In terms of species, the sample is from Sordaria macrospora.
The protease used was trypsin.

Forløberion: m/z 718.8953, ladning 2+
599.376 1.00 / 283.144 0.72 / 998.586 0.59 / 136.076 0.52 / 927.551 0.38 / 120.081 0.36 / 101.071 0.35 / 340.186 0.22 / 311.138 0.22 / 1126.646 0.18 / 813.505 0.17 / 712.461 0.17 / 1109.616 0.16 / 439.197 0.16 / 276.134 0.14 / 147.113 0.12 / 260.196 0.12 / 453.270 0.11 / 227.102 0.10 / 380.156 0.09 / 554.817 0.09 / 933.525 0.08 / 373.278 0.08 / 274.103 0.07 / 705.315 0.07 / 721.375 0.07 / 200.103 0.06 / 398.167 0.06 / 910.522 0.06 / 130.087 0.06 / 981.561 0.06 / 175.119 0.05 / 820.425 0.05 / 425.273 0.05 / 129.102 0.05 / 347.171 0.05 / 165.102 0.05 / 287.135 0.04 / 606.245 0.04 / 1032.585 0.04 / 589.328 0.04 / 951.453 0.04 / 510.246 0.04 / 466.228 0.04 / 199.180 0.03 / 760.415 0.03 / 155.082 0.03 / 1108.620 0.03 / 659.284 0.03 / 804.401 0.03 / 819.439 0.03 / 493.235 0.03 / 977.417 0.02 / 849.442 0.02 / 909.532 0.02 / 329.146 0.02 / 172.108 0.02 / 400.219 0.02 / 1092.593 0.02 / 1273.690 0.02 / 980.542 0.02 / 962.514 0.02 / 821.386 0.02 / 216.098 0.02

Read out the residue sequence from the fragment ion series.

Precursor m/z = 718.8953, charge = 2+, neutral mass = 1435.776 Da.

With water plus a proton (19.018) as the starting point, the y ladder from the C-terminus reads:
y1 147.113: +128.095 = K
y2 260.196: +113.083 = L/I
y3 373.278: +113.082 = L/I
y5 599.376: +226.098 = a mass that would fit E + P
y6 712.461: +113.085 = L/I
y7 813.505: +101.044 = T
y8 927.551: +114.046 = N
y9 998.586: +71.035 = A
y10 1126.646: +128.060 = Q
The whole peptide (MH+) lies 310.14 above the last y ion, matching a mass that would fit F + Y

Start at 1.007 (a proton) and follow the b series from the N-terminus:
b2 311.138: +310.131 = a mass that would fit F + Y
b3 439.197: +128.059 = Q

Sequence with mass gaps: <310.131>QANTL<226.098>LLK. Mass does not tell L from I, so L stands for either.

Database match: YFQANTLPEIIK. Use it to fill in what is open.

YF weighs 310.132, for the gap of 310.131.
PE weighs 226.095, for the gap of 226.098.
The whole peptide comes to 1435.771 Da, against 1435.776 measured.

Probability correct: 0.99
Peak assignments: 599.376 [y5] | 283.144 [a2] | 998.586 [y9] | 136.076 [Imm-Y] | 927.551 [y8] | 120.081 [Imm-F] | 101.071 [Imm-Q] | 340.186 [int(LPE)] | 311.138 [b2] | 1126.646 [y10] | 813.505 [y7] | 712.461 [y6] | 1109.616 [y10-NH3] | 439.197 [b3] | 276.134 [int(FQ)] | 147.113 [y1] | 260.196 [y2] | 453.270 [int(LPEI)] | 227.102 [int(PE)] | 554.817 [y10-H2O²⁺] | 373.278 [y3] | 200.103 [int(QA)] | 910.522 [y8-NH3] | 130.087 [y1-NH3] | 981.561 [y9-NH3] | 129.102 [y1-H2O] | 347.171 [int(FQA)] | 287.135 [int(ANT)] | 909.532 [y8-H2O] | 172.108 [int(QA-CO)] | 400.219 [int(ANTL)] | 821.386 [b7-NH3] | 216.098 [int(NT)]